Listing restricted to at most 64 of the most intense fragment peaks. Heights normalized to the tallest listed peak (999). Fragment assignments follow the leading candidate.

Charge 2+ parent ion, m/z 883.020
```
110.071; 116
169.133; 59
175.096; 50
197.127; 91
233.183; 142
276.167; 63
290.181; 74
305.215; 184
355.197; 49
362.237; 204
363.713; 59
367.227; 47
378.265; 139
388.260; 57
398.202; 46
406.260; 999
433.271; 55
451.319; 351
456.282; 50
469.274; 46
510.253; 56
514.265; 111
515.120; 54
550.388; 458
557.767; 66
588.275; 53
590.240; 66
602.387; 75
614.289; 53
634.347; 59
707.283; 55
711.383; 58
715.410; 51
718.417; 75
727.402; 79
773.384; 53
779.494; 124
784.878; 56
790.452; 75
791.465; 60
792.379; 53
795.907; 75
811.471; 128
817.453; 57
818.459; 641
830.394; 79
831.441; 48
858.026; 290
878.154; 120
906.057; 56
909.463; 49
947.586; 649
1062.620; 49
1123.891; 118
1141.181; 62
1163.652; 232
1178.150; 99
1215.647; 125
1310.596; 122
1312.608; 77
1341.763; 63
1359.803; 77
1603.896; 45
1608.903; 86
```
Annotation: {"y(1) +K(tmtpro)": 451.319, "y(2) +V": 550.388, "y(5) +TGA": 779.494, "y(7) +PA": 947.586, "y(8) +D": 1062.620, "y(9) +T": 1163.652, "y(11) +PV": 1359.803, "b(1) +(tmtpro)-T": 406.260, "b(3) +PV": 602.387, "b(5) +TD": 818.459, "b(10)": 1215.647, "y(11)-H2O": 1341.763, "a(1)": 378.265, "internal PV-CO": 169.133, "internal PV": 197.127, "internal PATGA": 398.202, "internal PVTDP": 510.253, "whole tag": 305.215}
Peptide call: (tmtpro)-TPVTDPATGAVK(tmtpro), 99%
Mods: a TMTpro tag on the N-terminus and a TMTpro tag on K12
Bonds covered: 7 of 11
Source protein: Very long-chain specific acyl-CoA dehydrogenase, mitochondrial (ACADVL, P49748)
Position in protein: 265-276
Measured neutral mass: 1764.025 Da
Residues the ladder does not order: P2-V3, P6-A7, T8-A10

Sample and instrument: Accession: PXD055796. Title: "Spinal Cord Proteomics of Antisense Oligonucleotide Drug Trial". The sample was taken from Homo sapiens. Conditions of this sample: run type: fraction series; material: spinal cord tissue; extract: high-pH reversed-phase peptide fraction; fraction: 86. Protease used: trypsin. The fragmentation method was HCD, and the measurements were made on Orbitrap Astral.